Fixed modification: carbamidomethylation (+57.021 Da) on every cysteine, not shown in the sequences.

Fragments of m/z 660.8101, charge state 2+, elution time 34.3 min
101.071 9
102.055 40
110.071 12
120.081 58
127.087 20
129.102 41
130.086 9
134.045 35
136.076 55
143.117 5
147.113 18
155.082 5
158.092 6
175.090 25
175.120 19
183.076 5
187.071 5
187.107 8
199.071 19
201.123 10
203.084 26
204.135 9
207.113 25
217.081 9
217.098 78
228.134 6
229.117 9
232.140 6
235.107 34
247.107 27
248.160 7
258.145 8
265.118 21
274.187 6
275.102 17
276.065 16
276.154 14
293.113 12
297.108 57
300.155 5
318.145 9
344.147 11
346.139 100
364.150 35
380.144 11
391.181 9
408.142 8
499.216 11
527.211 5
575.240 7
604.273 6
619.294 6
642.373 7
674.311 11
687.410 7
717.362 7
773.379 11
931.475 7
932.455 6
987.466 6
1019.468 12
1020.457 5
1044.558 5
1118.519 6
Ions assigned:
y1 +K 147.113
y2 +E 276.154
y3 +N[Deamidated] 391.181
y5 +LD 619.294
y9 1019.468
y10 +V 1118.519
b2 +AM 203.084
y1-H2O 129.102
y1-NH3 130.086
y2-H2O 258.145
a2 175.090
imm Q 101.071
imm E 102.055
Peptide call: AMVSNAQLDN[Deamidated]EK
Estimated probability: 85%
Modifications: deamidation on N10; Monoisotopic mass: 1319.6027 Da; Precursor mass error: +2.2 ppm; Backbone bonds with an ion: 6 of 11; Neutral mass: 1319.606 Da; Order taken from the database: A1-M2, S4-Q7, L8-D9

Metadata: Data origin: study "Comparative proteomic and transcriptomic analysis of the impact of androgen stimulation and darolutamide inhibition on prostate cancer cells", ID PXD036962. The biological source of the sample is Homo sapiens. Sample conditions: strain: VCaP; material: prostate cancer cell line. The peptides come from proteins digested with trypsin. Note that the data were acquired on Q Exactive Plus with HCD fragmentation.